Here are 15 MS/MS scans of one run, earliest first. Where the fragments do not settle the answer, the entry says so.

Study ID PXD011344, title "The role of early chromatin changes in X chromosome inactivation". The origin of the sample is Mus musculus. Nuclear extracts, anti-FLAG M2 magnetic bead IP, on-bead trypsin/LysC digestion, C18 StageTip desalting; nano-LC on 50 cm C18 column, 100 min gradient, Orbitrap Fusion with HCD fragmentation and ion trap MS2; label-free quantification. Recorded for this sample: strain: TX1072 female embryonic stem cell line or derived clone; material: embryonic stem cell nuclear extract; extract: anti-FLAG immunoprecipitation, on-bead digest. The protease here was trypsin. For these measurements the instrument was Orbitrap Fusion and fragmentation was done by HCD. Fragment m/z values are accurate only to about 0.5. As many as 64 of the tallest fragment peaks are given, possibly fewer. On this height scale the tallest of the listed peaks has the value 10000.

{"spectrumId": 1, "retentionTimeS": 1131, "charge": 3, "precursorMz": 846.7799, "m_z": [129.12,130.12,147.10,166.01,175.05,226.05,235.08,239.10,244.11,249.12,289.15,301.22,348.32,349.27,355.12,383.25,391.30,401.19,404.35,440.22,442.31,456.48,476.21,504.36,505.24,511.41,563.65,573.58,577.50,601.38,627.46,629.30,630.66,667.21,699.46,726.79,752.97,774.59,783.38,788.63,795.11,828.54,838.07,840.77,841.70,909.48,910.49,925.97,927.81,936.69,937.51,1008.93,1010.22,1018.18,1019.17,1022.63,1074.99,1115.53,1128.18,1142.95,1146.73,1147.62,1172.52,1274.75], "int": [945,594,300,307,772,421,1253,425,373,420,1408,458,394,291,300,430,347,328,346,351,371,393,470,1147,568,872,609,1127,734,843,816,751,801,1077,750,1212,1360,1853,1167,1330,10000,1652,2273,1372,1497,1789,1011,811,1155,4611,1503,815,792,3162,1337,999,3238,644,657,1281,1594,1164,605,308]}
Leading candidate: GVPHLYPEGVSKQPLHVSTEAHR
Probability correct: 90%
Runners-up: -
Elemental formula: C113H176N34O33 | Mass error: +1.6 ppm | Explained intensity: 43% | Source protein: Protein TANC1 (Tanc1, Q0VGY8) | Neutral mass: 2537.318 Da
Annotation: 175.05 = y1, 383.25 = y3, 1146.73 = y10, 1274.75 = y11, 1018.18 = y18++, 1074.99 = y19++, 1142.95 = y20++, 391.30 = b4, 504.36 = b5, 667.21 = b6, 927.81 = y17-H2O++, 129.12 = a2, 795.11 = y14++ or y21+++, 936.69 = y17++ or y8, 1147.62 = y10 isotope

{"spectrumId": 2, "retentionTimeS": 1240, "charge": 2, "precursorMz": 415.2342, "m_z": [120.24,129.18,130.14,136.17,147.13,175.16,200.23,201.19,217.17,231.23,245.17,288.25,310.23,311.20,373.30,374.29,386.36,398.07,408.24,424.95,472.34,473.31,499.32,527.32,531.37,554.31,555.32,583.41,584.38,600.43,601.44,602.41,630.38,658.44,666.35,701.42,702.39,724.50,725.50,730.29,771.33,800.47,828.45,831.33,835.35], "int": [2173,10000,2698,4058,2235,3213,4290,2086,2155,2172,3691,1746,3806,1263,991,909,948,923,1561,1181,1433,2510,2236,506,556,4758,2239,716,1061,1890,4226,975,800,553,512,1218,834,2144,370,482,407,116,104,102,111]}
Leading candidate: QAMVPGVK
Probability correct: 90%
Runners-up: -
Elemental formula: C36H64N10O10S | Mass error: +1.3 ppm | Explained intensity: 28% | Source protein: Isoform 2 of RAS protein activator like-3 (Rasal3, Q8C2K5-2) | Neutral mass: 828.454 Da
Annotation: 147.13 = y1, 499.32 = y5, 630.38 = y6, 701.42 = y7, 200.23 = b2, 527.32 = b5, 584.38 = b6, 129.18 = y1-H2O, 666.35 = b7-NH3

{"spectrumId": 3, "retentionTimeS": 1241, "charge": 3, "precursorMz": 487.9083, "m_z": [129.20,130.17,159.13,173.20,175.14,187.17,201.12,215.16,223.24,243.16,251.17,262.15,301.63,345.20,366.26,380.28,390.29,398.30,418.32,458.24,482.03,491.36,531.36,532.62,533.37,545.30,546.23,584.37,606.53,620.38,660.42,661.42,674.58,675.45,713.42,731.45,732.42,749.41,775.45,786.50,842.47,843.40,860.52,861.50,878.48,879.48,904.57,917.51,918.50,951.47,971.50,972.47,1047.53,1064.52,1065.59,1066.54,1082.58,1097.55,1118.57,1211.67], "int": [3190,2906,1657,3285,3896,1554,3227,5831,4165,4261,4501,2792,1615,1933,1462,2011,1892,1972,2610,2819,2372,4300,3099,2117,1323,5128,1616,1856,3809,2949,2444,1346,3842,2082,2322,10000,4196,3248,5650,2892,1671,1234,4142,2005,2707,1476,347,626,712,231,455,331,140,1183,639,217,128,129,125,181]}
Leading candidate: HLFWEEETKSR
Probability correct: 99%
Runners-up: -
Elemental formula: C66H96N18O20 | Mass error: -1.2 ppm | Explained intensity: 39% | Source protein: Protein LTV1 homolog (Ltv1, Q6NSQ7) | Neutral mass: 1460.703 Da
Annotation: 175.14 = y1, 262.15 = y2, 390.29 = y3, 491.36 = y4, 620.38 = y5, 749.41 = y6, 878.48 = y7, 1064.52 = y8, 532.62 = y8++, 1211.67 = y9, 606.53 = y9++, 251.17 = b2, 398.30 = b3, 584.37 = b4, 713.42 = b5, 842.47 = b6, 971.50 = b7, 366.26 = y6-H2O++, 380.28 = b3-H2O, 223.24 = a2, 482.03 = parent-H2O+++, 159.13 = imm. W, 879.48 = y7 isotope, 972.47 = b7 isotope, 1065.59 = y8 isotope

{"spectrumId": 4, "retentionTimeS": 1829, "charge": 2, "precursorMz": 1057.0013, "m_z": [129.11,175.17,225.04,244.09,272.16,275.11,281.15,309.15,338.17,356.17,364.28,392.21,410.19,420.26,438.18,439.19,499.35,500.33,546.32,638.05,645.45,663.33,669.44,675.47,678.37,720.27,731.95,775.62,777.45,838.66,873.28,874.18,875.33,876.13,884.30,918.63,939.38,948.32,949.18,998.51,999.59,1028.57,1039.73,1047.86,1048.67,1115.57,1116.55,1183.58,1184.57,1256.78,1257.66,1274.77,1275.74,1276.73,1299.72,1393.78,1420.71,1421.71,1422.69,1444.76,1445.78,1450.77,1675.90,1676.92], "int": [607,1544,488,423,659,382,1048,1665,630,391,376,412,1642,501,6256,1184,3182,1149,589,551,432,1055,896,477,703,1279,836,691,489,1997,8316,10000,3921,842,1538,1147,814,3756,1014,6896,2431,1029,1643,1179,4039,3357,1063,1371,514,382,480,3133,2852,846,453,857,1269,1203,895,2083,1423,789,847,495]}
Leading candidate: GGGHEPQGPLGQPPEEELER
Probability correct: 99%
Runners-up: -
Elemental formula: C89H137N27O33 | Mass error: +0.4 ppm | Explained intensity: 40% | Source protein: Thyroid receptor-interacting protein 6 (Trip6, Q9Z1Y4) | Neutral mass: 2111.988 Da
Annotation: 175.17 = y1, 546.32 = y4, 675.47 = y5, 998.51 = y8, 1183.58 = y10, 1393.78 = y12, 1450.77 = y13, 1675.90 = y15, 838.66 = y15++, 1028.57 = y19++, 309.15 = b4, 438.18 = b5, 663.33 = b7, 720.27 = b8, 1115.57 = b12, 420.26 = b5-H2O, 645.45 = b7-H2O, 1420.71 = b15-H2O, 281.15 = a4, 410.19 = a5, 1047.86 = parent-H2O++, 439.19 = b5 isotope, 999.59 = y8 isotope, 1116.55 = b12 isotope, 1421.71 = b15-H2O isotope, 1676.92 = y15 isotope

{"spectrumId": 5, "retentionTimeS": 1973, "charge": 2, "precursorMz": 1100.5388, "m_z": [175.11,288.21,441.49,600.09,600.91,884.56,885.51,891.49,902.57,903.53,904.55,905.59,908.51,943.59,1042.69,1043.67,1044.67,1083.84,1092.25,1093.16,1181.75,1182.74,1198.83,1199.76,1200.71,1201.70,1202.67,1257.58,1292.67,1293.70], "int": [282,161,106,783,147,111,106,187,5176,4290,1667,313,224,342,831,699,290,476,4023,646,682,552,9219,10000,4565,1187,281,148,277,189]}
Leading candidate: QASHAQLGDAYDQEIRELR
Probability correct: 60%
Runners-up: -
Neutral mass: 2199.063 Da
Annotation: 175.11 = y1, 288.21 = y2, 943.59 = y7, 1292.67 = y10, 908.51 = b9, 1257.58 = b12, 891.49 = b9-NH3, 1293.70 = y10 isotope

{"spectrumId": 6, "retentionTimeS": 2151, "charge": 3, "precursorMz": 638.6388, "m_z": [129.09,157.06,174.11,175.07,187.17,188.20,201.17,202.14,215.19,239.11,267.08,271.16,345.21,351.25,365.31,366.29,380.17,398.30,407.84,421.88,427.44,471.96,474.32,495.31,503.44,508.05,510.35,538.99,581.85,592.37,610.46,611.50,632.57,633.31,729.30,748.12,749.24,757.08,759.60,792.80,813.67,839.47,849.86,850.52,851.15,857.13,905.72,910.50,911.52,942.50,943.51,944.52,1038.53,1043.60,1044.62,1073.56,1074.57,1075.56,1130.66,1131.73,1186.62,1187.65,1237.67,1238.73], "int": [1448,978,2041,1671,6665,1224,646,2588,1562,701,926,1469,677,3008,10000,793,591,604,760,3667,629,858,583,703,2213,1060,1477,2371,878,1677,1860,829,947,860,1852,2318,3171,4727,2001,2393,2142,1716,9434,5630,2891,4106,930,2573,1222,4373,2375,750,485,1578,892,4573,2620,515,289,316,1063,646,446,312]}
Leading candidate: NSSLSGMGHTPELEEAVR
Probability correct: 99%
Runners-up: -
Elemental formula: C78H128N24O30S | Mass error: -0.2 ppm | Explained intensity: 26% | Source protein: Granule associated Rac and RHOG effector 1 (Garre1, Q8C5X1) | Neutral mass: 1912.895 Da
Annotation: 345.21 = y3, 474.32 = y4, 942.50 = y8, 471.96 = y8++, 1043.60 = y9, 1237.67 = y11, 757.08 = y14++, 813.67 = y15++, 857.13 = y16++, 202.14 = b2, 157.06 = y1-H2O, 581.85 = y10-H2O++, 610.46 = y11-H2O++, 271.16 = b3-H2O, 174.11 = a2, 943.51 = y8 isotope, 1044.62 = y9 isotope, 1238.73 = y11 isotope

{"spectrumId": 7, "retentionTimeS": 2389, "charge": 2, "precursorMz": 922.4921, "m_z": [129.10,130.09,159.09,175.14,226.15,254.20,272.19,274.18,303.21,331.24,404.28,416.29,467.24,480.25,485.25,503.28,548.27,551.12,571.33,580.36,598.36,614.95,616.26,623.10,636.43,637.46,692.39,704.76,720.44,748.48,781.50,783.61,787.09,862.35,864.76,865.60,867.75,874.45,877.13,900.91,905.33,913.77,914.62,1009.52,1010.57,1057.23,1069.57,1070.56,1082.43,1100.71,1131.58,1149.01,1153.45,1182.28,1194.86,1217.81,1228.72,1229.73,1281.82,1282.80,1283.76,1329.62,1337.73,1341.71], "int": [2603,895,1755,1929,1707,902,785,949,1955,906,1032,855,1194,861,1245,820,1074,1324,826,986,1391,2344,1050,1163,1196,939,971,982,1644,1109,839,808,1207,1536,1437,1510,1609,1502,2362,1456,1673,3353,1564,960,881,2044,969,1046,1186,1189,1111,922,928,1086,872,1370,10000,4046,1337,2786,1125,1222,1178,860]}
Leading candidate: ASLGSSLPGLVNQTDKEK
Probability correct: 99%
Runners-up: -
Elemental formula: C78H134N22O29 | Mass error: +0.5 ppm | Explained intensity: 41% | Source protein: Neuron navigator 2 (Nav2, V9GXT3) | Neutral mass: 1842.970 Da
Annotation: 404.28 = y3, 748.48 = y6, 862.35 = y7, 1131.58 = y10, 1228.72 = y11, 614.95 = y11++, 1341.71 = y12, 787.09 = y15++, 159.09 = b2, 272.19 = b3, 416.29 = b5, 503.28 = b6, 616.26 = b7, 129.10 = y1-H2O, 254.20 = b3-H2O, 485.25 = b6-H2O, 598.36 = b7-H2O, 865.60 = b10-H2O, 913.77 = parent-H2O++, 1229.73 = y11 isotope

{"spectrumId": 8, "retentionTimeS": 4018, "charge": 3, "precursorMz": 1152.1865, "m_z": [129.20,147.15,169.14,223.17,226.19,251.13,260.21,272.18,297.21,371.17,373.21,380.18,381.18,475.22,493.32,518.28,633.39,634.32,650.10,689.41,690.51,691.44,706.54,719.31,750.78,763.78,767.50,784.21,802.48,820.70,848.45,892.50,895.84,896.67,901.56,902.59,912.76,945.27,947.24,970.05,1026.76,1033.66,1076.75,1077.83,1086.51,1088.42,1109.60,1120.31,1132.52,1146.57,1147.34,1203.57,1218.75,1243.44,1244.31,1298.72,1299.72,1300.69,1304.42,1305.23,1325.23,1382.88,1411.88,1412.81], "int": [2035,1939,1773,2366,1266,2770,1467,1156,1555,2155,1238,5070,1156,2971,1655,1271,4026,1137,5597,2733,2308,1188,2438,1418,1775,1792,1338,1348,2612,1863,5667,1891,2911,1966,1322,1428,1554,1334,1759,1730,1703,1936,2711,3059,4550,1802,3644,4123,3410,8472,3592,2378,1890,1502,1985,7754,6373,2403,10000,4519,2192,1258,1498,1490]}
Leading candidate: PTGDFDSKPSWADQVEEEGEDDKCVTSELLK
Probability correct: 90%
Runners-up: -
Elemental formula: C147H224N36O58S | Mass error: -0.8 ppm | Explained intensity: 28% | Source protein: Eukaryotic translation initiation factor 3 subunit G (Eif3g, Q9Z1D1) | Neutral mass: 3453.538 Da
Annotation: 147.15 = y1, 260.21 = y2, 373.21 = y3, 892.50 = y8, 1304.42 = y23++, 1411.88 = y25++, 1086.51 = y29+++, 1120.31 = y30+++, 371.17 = b4, 518.28 = b5, 633.39 = b6, 912.76 = y16++ or y24+++, 945.27 = b9 or b17++, 1146.57 = parent-H2O+++, 634.32 = b6 isotope

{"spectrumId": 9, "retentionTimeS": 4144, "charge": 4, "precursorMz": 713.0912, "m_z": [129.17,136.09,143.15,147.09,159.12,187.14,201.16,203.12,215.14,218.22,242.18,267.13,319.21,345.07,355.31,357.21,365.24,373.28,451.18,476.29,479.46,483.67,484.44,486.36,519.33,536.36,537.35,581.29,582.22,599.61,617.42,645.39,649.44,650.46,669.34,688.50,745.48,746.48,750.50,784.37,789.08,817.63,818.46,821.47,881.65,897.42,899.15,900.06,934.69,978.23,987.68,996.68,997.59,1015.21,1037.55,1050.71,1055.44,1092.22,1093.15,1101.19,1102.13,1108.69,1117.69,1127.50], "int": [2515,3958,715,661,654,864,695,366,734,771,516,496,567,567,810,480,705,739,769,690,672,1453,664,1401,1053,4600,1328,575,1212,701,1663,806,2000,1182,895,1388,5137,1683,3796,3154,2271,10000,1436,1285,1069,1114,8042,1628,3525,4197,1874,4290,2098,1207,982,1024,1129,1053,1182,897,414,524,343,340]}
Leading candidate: MAAAGGTVSGPSSACKPGRSTTGAPSAAADSK
Probability correct: 90%
Runners-up: -
Elemental formula: C114H193N37O44S2 | Mass error: -3.0 ppm | Explained intensity: 22% | Source protein: E3 ubiquitin-protein ligase HECTD1 (Hectd1, Q69ZR2) | Neutral mass: 2848.336 Da
Annotation: 147.09 = y1, 649.44 = y7, 817.63 = y9, 203.12 = b2, 345.07 = b4, 987.68 = b12, 1101.19 = b25++, 129.17 = y1-H2O, 1015.21 = y22-H2O++, 1127.50 = b14-H2O, 1092.22 = b25-H2O++, 1117.69 = a14, 818.46 = y9 isotope

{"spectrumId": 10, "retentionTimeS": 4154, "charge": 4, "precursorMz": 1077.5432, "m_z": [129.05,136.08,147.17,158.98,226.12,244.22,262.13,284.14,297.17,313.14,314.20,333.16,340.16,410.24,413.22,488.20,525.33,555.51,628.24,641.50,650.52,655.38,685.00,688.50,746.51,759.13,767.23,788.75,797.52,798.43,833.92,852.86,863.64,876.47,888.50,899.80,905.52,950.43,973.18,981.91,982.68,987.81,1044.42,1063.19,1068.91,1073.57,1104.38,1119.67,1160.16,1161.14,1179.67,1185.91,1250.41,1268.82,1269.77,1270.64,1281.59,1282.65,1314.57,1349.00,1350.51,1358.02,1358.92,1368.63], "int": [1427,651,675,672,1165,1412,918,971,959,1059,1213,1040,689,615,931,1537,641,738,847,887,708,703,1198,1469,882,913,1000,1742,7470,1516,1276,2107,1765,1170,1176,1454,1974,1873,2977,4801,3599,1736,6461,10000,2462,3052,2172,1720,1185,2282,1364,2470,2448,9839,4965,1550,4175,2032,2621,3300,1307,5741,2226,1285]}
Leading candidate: FIREVTPYIKKPSLVSDLPWEGASPQSPSFSGSEDSGSPK
Probability correct: 90%
Runners-up: -
Elemental formula: C194H296N48O63 | Mass error: +0.1 ppm | Explained intensity: 51% | Source protein: Beta-2-syntrophin (Sntb2, Q61235) | Neutral mass: 4306.144 Da
Annotation: 147.17 = y1, 244.22 = y2, 863.64 = y9, 950.43 = y10, 1281.59 = y13, 641.50 = y13++, 1368.63 = y14, 685.00 = y14++, 797.52 = y16++, 1268.82 = y25++, 746.51 = b6, 1119.67 = b9, 688.50 = b11++, 987.81 = b17++, 1044.42 = b18++, 1185.91 = b20++, 1250.41 = b21++, 833.92 = b21+++, 1314.57 = b23++, 1358.02 = b24++, 129.05 = y1-H2O, 226.12 = y2-H2O, 313.14 = y3-H2O, 1350.51 = y14-H2O, 1349.00 = b24-H2O++, 876.47 = y18++ or b23+++, 136.08 = imm. Y, 158.98 = imm. W, 1282.65 = y13 isotope

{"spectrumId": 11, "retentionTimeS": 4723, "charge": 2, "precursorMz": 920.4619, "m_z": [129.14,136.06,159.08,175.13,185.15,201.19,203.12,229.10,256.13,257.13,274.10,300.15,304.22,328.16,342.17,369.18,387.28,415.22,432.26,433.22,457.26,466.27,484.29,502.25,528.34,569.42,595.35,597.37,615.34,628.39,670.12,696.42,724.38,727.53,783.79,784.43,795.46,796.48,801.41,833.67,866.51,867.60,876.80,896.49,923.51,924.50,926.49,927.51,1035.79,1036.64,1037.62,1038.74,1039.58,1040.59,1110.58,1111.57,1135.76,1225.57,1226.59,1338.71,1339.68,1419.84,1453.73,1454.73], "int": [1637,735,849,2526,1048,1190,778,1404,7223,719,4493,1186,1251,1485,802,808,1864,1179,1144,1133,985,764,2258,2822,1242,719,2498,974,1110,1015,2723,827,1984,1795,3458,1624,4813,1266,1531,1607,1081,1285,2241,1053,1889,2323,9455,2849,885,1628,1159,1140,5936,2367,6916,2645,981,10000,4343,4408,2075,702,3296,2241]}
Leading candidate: SSVLDLDALMAEYKER
Probability correct: 99%
Runners-up: -
Elemental formula: C79H130N20O28S | Mass error: +0.5 ppm | Explained intensity: 76% | Source protein: RIKEN cDNA 2900026A02 gene (2900026A02Rik, A0A1B0GR85) | Neutral mass: 1838.909 Da
Annotation: 304.22 = y2, 432.26 = y3, 595.35 = y4, 724.38 = y5, 795.46 = y6, 926.49 = y7, 1039.58 = y8, 1110.58 = y9, 1225.57 = y10, 1338.71 = y11, 670.12 = y11++, 1453.73 = y12, 727.53 = y12++, 783.79 = y13++, 274.10 = b3, 387.28 = b4, 502.25 = b5, 615.34 = b6, 801.41 = b8, 415.22 = y3-NH3, 256.13 = b3-H2O, 369.18 = b4-H2O, 484.29 = b5-H2O, 597.37 = b6-H2O, 896.49 = b9-H2O, 175.13 = b2 or y1, 833.67 = y14++ or b15++, 136.06 = imm. Y, 796.48 = y6 isotope, 927.51 = y7 isotope, 1040.59 = y8 isotope, 1111.57 = y9 isotope, 1226.59 = y10 isotope, 1339.68 = y11 isotope, 1454.73 = y12 isotope

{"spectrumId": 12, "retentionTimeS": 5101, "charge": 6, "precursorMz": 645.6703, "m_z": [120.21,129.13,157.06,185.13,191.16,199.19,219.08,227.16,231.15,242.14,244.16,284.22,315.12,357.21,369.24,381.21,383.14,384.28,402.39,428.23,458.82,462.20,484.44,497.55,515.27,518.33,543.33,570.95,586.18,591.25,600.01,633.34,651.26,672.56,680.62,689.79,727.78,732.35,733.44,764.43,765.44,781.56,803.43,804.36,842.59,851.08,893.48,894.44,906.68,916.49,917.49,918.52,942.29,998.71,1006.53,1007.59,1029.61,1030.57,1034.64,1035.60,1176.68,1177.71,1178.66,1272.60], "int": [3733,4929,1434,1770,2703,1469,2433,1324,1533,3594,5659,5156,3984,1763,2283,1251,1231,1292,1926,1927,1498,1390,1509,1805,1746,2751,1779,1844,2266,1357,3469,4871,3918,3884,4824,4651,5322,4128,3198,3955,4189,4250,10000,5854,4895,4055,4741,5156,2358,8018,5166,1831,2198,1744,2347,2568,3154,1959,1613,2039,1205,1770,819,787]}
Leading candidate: KHEDFDKAINVQEEKIAALQAFADQLIAVDHYAK
Probability correct: 99%
Runners-up: -
Elemental formula: C174H270N46O54 | Mass error: -0.4 ppm | Explained intensity: 49% | Source protein: Spectrin alpha chain, non-erythrocytic 1 (Sptan1, P16546) | Neutral mass: 3867.978 Da
Annotation: 381.21 = y3, 191.16 = y3++, 518.33 = y4, 633.34 = y5, 732.35 = y6, 803.43 = y7, 402.39 = y7++, 916.49 = y8, 458.82 = y8++, 1029.61 = y9, 515.27 = y9++, 1272.60 = y11, 672.56 = y12++, 781.56 = y14++, 600.01 = b10++, 842.59 = b14++, 906.68 = b15++, 998.71 = b17++, 689.79 = b18+++, 727.78 = b19+++, 129.13 = y1-H2O, 120.21 = imm. F, 804.36 = y7 isotope, 917.49 = y8 isotope, 1030.57 = y9 isotope

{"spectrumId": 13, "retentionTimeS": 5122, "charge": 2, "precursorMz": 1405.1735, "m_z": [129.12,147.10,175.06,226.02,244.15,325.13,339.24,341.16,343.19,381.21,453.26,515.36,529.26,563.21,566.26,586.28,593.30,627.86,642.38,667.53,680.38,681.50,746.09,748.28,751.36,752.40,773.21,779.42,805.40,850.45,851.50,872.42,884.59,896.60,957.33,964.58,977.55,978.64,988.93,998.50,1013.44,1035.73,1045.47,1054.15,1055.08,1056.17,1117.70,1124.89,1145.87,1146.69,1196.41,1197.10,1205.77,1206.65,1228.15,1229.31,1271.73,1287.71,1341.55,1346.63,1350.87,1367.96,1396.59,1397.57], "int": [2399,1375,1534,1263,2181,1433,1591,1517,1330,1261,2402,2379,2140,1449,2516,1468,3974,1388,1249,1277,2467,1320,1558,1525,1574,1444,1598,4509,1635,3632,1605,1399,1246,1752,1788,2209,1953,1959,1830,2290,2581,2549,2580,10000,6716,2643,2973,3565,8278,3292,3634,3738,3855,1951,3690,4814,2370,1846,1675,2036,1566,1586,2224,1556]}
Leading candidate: VTDHLNVAYYVADTFSEEYTGSSLK
Probability correct: 90%
Runners-up: -
Elemental formula: C126H185N29O44 | Mass error: +6.9 ppm | Explained intensity: 19% | Source protein: DnaJ homolog subfamily B member 12 (Dnajb12, Q9QYI4) | Neutral mass: 2808.332 Da
Annotation: 147.10 = y1, 884.59 = y8, 453.26 = b4, 566.26 = b5, 680.38 = b6, 779.42 = b7, 850.45 = b8, 1346.63 = b12, 129.12 = y1-H2O, 751.36 = a7, 1013.44 = y9 or b9, 681.50 = b6 isotope, 851.50 = b8 isotope

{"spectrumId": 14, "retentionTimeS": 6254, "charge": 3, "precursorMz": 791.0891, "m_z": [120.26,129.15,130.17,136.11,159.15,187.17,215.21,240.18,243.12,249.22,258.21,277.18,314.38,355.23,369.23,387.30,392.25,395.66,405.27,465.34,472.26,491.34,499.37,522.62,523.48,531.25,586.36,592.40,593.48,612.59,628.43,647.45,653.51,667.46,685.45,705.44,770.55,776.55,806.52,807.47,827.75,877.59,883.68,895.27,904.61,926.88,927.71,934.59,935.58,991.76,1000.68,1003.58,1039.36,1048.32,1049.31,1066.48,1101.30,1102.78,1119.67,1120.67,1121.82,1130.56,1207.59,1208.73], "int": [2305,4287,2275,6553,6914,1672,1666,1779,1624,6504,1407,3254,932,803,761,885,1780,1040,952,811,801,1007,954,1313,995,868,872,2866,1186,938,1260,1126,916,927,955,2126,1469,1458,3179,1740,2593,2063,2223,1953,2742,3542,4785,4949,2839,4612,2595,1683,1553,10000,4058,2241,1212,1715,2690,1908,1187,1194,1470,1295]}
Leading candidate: YILESLNSEDGFVKELFVLR
Probability correct: 99%
Runners-up: -
Elemental formula: C110H171N25O33 | Mass error: -0.7 ppm | Explained intensity: 36% | Source protein: Serine/threonine-protein kinase ATR (Atr, Q9JKK8) | Neutral mass: 2370.245 Da
Annotation: 387.30 = y3, 647.45 = y5, 776.55 = y6, 904.61 = y7, 1003.58 = y8, 1207.59 = y10, 883.68 = y15++, 926.88 = y16++, 991.76 = y17++, 1048.32 = y18++, 277.18 = b2, 369.23 = y3-H2O, 249.22 = a2, 491.34 = a4, 120.26 = imm. F, 136.11 = imm. Y, 1208.73 = y10 isotope

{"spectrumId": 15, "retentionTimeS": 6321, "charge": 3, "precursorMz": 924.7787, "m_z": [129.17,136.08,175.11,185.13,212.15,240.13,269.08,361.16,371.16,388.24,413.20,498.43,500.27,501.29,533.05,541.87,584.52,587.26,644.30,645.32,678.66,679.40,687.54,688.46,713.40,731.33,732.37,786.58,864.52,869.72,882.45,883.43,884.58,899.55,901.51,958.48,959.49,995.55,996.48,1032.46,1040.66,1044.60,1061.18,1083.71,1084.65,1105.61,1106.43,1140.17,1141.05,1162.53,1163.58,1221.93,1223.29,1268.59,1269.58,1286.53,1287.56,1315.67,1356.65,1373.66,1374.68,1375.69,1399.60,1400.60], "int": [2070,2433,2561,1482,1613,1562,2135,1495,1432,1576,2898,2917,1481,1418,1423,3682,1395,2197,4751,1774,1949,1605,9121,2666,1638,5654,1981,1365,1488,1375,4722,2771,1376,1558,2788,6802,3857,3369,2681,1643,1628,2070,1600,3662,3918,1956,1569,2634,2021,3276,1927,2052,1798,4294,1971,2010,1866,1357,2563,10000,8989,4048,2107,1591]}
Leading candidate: SPLDPDSGLLSCTLPNGFGGLSGPEGER
Probability correct: 99%
Runners-up: -
Elemental formula: C118H186N32O43S | Mass error: +2.5 ppm | Explained intensity: 67% | Source protein: Sentrin-specific protease 3 (Senp3, Q9EP97) | Neutral mass: 2771.314 Da
Annotation: 175.11 = y1, 361.16 = y3, 587.26 = y5, 644.30 = y6, 731.33 = y7, 901.51 = y9, 958.48 = y10, 1105.61 = y11, 1162.53 = y12, 1373.66 = y14, 687.54 = y14++, 185.13 = b2, 413.20 = b4, 882.45 = b9, 995.55 = b10, 498.43 = b10++, 541.87 = b11++, 1286.53 = b13, 1399.60 = b14, 713.40 = y7-H2O, 1356.65 = y14-NH3, 864.52 = b9-H2O, 1268.59 = b13-H2O, 1084.65 = b23-H2O++, 645.32 = y6 isotope, 732.37 = y7 isotope, 959.49 = y10 isotope, 996.48 = b10 isotope, 1106.43 = y11 isotope, 1163.58 = y12 isotope, 1269.58 = b13-H2O isotope, 1287.56 = b13 isotope, 1374.68 = y14 isotope, 1400.60 = b14 isotope